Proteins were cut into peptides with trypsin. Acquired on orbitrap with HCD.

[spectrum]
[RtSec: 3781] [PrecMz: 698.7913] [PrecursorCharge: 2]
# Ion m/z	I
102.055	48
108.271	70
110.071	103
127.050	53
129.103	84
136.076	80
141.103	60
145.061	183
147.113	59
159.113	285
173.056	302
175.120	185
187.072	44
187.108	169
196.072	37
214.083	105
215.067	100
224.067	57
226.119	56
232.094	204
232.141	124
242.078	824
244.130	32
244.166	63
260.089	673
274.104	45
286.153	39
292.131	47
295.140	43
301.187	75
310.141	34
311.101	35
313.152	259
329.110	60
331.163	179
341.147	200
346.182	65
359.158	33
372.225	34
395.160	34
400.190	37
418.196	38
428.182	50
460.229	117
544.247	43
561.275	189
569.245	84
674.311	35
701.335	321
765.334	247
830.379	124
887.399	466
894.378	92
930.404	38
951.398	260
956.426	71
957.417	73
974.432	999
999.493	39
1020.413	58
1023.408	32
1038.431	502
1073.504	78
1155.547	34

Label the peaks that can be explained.
175.120 y1; 232.141 y2; 346.182 y3; 460.229 y4; 561.275 y5; 765.334 y7; 894.378 y8; 951.398 y9; 1038.431 y10; 173.056 b2; 260.089 b3; 359.158 b4; 544.247 y5-NH3; 701.335 y7-CH4SO; 830.379 y8-CH4SO; 887.399 y9-CH4SO; 974.432 y10-CH4SO; 1020.413 y10-H2O; 1073.504 y11-CH4SO; 242.078 b3-H2O; 341.147 b4-H2O; 428.182 b5-H2O; 145.061 a2; 232.094 a3; 331.163 a4; 159.113 SV-CO internal; 187.072 GE internal; 187.108 SV internal; 226.119 GSV-H2O internal; 244.130 GSV internal; 274.104 SGE internal; 102.055 imm(E)

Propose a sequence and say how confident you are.
N[Deamidated]GSVSGEGM[Oxidation]TNNGR, 0.99

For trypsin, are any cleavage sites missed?
None present.

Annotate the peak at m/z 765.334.
Ion: y7. m/z: 765.334. Corresponds to the last 7 residues (GMTNNGR), charge 1+.